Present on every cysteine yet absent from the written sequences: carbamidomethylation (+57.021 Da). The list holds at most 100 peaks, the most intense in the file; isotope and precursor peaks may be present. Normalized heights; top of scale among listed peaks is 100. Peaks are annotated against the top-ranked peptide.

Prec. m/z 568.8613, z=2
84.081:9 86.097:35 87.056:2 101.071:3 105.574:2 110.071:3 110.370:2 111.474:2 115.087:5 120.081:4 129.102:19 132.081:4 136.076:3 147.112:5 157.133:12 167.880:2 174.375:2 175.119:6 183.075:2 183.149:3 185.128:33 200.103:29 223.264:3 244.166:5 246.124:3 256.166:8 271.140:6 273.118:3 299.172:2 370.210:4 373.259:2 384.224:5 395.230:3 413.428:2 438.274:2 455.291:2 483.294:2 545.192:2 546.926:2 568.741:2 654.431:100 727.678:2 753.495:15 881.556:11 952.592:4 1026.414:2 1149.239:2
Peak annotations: [(654.431, "y6"), (86.097, "Imm-L/I"), (185.128, "b2"), (200.103, "internal AQ"), (753.495, "y7"), (157.133, "a2"), (881.556, "y8"), (256.166, "b3"), (175.119, "y1"), (271.140, "internal AAQ"), (384.224, "b4"), (952.592, "y9"), (370.210, "internal AAQV"), (101.071, "Imm-Q"), (299.172, "internal AQV"), (483.294, "b5"), (373.259, "y3")]
Peptide call: LAAQVPALVVR
Confidence in the match: firm
Next best: none
Precursor error: +0.3 ppm
Share of listed intensity explained: 73%
Backbone bonds with an ion: 6 of 10
Organism: Nitrososphaera viennensis
Observed mass: 1135.708 Da

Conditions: Material from Nitrososphaera viennensis EN76 was analysed. Sample conditions: strain: EN76; material: cells; treatment: copper limitation (TETA chelator); time: 13 days; extract: TRIzol protein extract. Protease: trypsin. Data were collected on Q Exactive Plus. Fragments with a clear isotope pattern were recalculated as singly charged ions.